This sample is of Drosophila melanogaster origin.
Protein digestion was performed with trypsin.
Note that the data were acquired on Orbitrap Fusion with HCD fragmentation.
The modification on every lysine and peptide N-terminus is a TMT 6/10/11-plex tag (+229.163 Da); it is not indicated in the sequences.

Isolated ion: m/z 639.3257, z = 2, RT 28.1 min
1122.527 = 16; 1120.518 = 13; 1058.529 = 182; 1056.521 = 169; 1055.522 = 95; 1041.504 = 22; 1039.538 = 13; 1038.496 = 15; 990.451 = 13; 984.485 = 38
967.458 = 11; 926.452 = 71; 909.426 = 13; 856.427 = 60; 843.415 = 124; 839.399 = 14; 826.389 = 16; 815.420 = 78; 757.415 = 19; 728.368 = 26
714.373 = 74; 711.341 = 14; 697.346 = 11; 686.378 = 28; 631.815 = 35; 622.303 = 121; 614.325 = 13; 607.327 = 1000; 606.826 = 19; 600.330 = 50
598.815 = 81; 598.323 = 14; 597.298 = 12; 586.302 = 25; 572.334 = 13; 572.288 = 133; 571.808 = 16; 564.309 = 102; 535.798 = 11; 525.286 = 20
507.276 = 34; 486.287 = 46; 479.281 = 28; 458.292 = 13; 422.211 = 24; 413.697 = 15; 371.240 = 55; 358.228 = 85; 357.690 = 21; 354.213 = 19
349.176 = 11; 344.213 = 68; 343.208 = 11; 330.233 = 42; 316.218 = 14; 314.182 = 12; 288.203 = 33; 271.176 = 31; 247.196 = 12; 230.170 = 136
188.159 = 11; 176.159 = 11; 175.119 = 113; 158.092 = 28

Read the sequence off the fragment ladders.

The precursor ion at m/z 639.3257 carries charge 2+, so its neutral mass is 1276.637 Da.

From the N-terminus, the b series, with one proton (1.007) as its origin:
b1 358.228: +357.221 = Q with the terminal +229.16
b2 486.287: +128.059 = Q
b3 600.330: +114.043 = N
b4 714.373: +114.043 = N
b5 843.415: +129.042 = E
b6 990.451: +147.036 = M(+15.99)
From: last b ion; to: whole peptide (MH+ - H2O); difference: 269.18 = maybe L/I + R; order not shown

Combined: QQNNEM[Oxidation][269.18 Da]. These steps give only the mass of each gap.

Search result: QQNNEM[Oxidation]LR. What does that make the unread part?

269.18: LR, 269.185 by calculation
Peptide mass: 1276.640 Da (calculated).

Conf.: 99%
Peak identities:
  175.119 y1
  288.203 y2
  358.228 b1
  486.287 b2
  600.330 b3
  714.373 b4
  843.415 b5
  990.451 b6
  158.092 y1-NH3
  271.176 y2-NH3
  371.240 y3-CH4SO
  614.325 y5-CH4SO
  728.368 y6-CH4SO
  856.427 y7-CH4SO
  697.346 b4-NH3
  826.389 b5-NH3
  926.452 b6-CH4SO
  1039.538 b7-CH4SO
  330.233 a1
  458.292 a2
  572.334 a3
  686.378 a4
  815.420 a5
  607.327 prec-CH4SO 2+
  230.170 cleaved tag